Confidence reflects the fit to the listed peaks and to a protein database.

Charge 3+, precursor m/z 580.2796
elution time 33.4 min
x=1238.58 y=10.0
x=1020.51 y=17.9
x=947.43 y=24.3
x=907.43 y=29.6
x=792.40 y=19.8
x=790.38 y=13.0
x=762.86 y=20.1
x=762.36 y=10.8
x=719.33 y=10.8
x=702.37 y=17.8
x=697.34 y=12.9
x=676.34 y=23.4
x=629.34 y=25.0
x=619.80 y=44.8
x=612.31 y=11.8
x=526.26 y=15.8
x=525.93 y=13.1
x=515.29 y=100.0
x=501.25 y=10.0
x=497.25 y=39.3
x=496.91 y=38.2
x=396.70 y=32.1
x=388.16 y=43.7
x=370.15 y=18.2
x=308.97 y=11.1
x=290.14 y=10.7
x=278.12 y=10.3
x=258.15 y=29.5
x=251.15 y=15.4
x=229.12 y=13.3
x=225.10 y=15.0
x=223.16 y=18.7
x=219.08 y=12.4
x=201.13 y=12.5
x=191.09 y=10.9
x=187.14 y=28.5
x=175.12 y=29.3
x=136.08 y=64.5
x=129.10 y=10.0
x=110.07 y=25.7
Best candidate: YSHISMLDYNPKDR (prob. 0.99)
PTMs: none; Molecular formula: C76H115N21O24S; Error: +1.4 ppm; Bonds covered: 11 of 13; From protein: Noelin (OLFM1, Q99784); Position in protein: 446-459; Taxon: Homo sapiens; Precursor neutral mass: 1737.817 Da
Annotation: 515.29: y4, 136.08: Y immonium, 619.80: y10^2+, 388.16: b3, 497.25: y12^3+ 13C, 496.91: y12^3+, 396.70: y6^2+, 907.43: y7, 258.15: y4^2+, 175.12: y1, 110.07: H immonium, 629.34: y5, 947.43: b8, 676.34: y11^2+, 792.40: y6, 223.16: internal-HI-CO, 370.15: b3-H2O, 1020.51: y8, 526.26: y13^3+ 13C, 251.15: internal-HI, 225.10: internal-SH, 229.12: internal-LD, 525.93: y13^3+, 201.13: internal-IS, 219.08: internal-SM, 612.31: y5-NH3, 191.09: internal-SM-CO, 290.14: y2, 278.12: internal-YN, 501.25: b4, 1238.58: y10

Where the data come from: Biological source: Homo sapiens. Protein digestion was performed with trypsin. The fragments were produced by HCD.